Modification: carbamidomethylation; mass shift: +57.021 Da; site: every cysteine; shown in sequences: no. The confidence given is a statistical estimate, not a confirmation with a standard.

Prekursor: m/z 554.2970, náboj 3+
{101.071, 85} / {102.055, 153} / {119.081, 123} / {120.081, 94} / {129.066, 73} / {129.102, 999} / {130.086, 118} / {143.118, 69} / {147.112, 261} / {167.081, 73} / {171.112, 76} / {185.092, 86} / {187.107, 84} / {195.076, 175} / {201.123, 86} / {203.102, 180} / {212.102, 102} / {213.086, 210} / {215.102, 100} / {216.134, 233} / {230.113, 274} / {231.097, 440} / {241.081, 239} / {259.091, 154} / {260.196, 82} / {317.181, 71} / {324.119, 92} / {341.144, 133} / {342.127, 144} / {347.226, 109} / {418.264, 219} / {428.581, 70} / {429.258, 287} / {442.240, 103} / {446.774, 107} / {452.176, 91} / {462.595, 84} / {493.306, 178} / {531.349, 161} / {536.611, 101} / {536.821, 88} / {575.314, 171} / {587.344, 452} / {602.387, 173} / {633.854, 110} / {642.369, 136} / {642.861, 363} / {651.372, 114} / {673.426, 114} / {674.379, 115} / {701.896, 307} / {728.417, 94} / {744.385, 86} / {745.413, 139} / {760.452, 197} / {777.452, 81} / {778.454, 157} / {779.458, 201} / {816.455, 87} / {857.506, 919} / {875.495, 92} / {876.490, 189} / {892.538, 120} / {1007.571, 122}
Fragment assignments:
* 147.112 = y1 +K
* 260.196 = y2 +L
* 347.226 = y3 +S
* 418.264 = y4 +A
* 531.349 = y5 +L
* 602.387 = y6 +A
* 673.426 = y7 +A
* 760.452 = y8 +S
* 857.506 = y9 +P
* 429.258 = y9++
* 493.306 = y10++ +K
* 536.821 = y11++ +S
* 587.344 = y12++ +T
* 651.372 = y13++ +Q
* 701.896 = y14++ +T
* 259.091 = b2 +EE
* 129.102 = y1-H2O
* 130.086 = y1-NH3
* 201.123 = y4-NH3++
* 642.369 = y13-H2O++
* 642.861 = y13-NH3++
* 241.081 = b2-H2O
* 342.127 = b3-H2O
* 102.055 = a1
* 231.097 = a2
* 167.081 = internal PS-H2O
* 185.092 = internal PS
* 212.102 = internal TQ-H2O
* 216.134 = internal SK
* 230.113 = internal TQ
* 317.181 = internal TSK
* 101.071 = Q immonium
Peptide: EETQTSKPSAALASLK
Match confidence: confident, 99%
PTMs: none
Calculated monoisotopic mass: 1659.8679 Da
Precursor error: +0.7 ppm
Intensity explained: 67%
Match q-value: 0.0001
Neutral mass: 1659.869 Da
Probable second peptide in the scan: AKEVTASGVAAVTNAAAK/3 at m/z 553.64, with y6 575.314, y7 674.379, b8 744.385, y8 745.413, y9 816.455

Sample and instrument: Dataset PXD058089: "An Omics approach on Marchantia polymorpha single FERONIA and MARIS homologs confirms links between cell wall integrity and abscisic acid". Sample origin: Marchantia polymorpha. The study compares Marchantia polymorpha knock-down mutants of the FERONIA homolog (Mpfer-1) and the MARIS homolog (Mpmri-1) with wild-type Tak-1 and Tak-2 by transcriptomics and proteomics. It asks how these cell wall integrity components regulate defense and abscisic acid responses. Conditions of this sample: run type: fraction series; material: thallus with rhizoids; pooled conditions: Tak-1, Tak-2, Mpfer-1, Mpmri-1; extract: strong cation exchange fractionation; fraction: SCX fraction 6. For digestion, trypsin was used. Setup: Q Exactive Plus, HCD.